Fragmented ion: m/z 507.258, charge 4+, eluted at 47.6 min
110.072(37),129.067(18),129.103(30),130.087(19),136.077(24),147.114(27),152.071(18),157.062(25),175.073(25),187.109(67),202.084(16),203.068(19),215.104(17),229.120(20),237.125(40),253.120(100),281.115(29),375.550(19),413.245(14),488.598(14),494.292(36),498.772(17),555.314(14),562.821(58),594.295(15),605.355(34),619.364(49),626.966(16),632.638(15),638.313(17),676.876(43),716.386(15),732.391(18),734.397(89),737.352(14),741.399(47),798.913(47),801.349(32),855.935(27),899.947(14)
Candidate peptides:
1. LN[Deamidated]SNDEDIHTANERRLK | strong, 95%
Modifications: deamidation on N2 | Share of listed intensity explained: 42% | Bonds covered: 10 of 16 | Source protein: Argininosuccinate lyase (ASL, P04424) | Protein's organism: Homo sapiens | Precursor neutral mass: 2025.003 Da | Order not shown by the fragments: T10-L16
What each peak is: y1 = 147.114, y8^2+ = 494.292, y9^2+ = 562.821, y9^3+ = 375.550, y10^2+ = 619.364, y10^3+ = 413.245, y11^2+ = 676.876, y12^2+ = 741.399, y13^2+ = 798.913, y14^2+ = 855.935, y16^3+ = 638.313, b2 = 229.120, y1-18 = 129.103, y1-17 = 130.087, y12-18^2+ = 732.391, imm H = 110.072

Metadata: The sample derives from Homo sapiens. Sample conditions: material: colorectal tissue, microdissected cells (FFPE); clinical group: adenoma. For digestion, trypsin was used. Fragmentation type: HCD.